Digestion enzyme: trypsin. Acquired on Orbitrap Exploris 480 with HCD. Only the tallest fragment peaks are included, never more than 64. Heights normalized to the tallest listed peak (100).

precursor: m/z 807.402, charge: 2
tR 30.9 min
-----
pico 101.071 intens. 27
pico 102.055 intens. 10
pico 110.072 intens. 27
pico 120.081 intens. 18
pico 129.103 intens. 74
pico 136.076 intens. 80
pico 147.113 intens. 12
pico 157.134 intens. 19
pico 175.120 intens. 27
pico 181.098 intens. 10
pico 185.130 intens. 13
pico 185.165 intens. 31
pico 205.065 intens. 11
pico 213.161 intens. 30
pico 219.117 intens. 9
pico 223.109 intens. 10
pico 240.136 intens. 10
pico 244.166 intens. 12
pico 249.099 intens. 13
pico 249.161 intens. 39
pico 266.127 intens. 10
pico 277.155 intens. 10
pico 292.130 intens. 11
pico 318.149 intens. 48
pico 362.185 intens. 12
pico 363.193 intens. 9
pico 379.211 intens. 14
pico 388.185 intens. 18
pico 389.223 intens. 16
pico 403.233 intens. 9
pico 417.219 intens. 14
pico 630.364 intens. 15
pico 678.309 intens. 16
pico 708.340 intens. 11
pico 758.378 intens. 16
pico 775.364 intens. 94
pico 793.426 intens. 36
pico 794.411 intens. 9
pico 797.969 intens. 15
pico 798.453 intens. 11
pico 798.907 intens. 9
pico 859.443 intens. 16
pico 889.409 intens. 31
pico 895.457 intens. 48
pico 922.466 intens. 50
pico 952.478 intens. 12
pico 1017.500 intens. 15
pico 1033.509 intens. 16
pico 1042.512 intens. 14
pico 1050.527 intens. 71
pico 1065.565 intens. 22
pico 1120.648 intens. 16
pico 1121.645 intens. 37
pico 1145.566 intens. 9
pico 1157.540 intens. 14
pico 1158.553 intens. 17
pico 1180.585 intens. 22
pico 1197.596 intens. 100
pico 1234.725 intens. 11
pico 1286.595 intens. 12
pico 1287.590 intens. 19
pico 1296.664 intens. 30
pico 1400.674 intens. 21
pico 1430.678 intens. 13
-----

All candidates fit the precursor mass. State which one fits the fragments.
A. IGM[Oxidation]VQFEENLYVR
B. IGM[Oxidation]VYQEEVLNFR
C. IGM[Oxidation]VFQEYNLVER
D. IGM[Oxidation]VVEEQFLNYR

C, that is, IGM[Oxidation]VFQEYNLVER. The b and y ions that match come to 7 for A, 7 for B, 10 for C and 5 for D.

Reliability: 0.90
Annotated peaks: 101.071 Q immonium, 102.055 E immonium, 120.081 F immonium, 136.076 Y immonium, 175.120 y1, 318.149 b3, 389.223 a4, 403.233 y3, 417.219 b4, 630.364 y5, 793.426 y6, 922.466 y7, 1033.509 y8-NH3, 1050.527 y8, 1197.596 y9, 1296.664 y10